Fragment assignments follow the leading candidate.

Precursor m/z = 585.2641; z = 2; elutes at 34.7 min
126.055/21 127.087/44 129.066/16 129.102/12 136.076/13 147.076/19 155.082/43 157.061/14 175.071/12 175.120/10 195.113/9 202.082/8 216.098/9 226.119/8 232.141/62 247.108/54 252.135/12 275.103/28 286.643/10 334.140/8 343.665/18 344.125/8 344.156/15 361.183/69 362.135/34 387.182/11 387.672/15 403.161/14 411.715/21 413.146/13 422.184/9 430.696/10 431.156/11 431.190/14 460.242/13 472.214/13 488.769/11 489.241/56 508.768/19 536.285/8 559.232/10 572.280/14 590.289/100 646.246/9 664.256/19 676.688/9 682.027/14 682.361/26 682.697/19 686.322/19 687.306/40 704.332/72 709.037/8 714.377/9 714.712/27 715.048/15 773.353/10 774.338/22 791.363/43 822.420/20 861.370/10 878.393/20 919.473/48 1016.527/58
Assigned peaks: [(175.120, "y1 +R"), (232.141, "y2 +G"), (361.183, "y3 +Q[Deamidated]"), (489.241, "y4 +Q"), (590.289, "y5 +T"), (704.332, "y6 +N"), (791.363, "y7 +S"), (878.393, "y8 +S"), (344.156, "y3-17"), (472.214, "y4-17"), (572.280, "y5-18"), (286.643, "y5-18(2+)"), (686.322, "y6-18"), (687.306, "y6-17"), (343.665, "y6-18(2+)"), (773.353, "y7-18"), (774.338, "y7-17"), (387.182, "y7-18(2+)"), (387.672, "y7-17(2+)"), (861.370, "y8-17"), (430.696, "y8-18(2+)"), (431.190, "y8-17(2+)"), (275.103, "b2-17"), (362.135, "b3-17"), (664.256, "b6-17"), (147.076, "int(SS-28)"), (157.061, "int(SS-18)"), (175.071, "int(SS)"), (202.082, "int(SN)"), (216.098, "int(NT)"), (136.076, "imm. Y")]
Putative IDs:
  QYSSNTQQ[Deamidated]GR (0.99)
Formula: C46H72N16O20; Matched intensity: 56%; Backbone bonds with an ion: 8 of 9; Neutral mass: 1168.514 Da

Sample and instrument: This one is from Homo sapiens. Conditions of this sample: material: stimulated saliva; extract: LysC and trypsin digest; method: nano-LC C18 reversed phase, Q Exactive HF, top12 DDA HCD. Precursor fragmentation: HCD.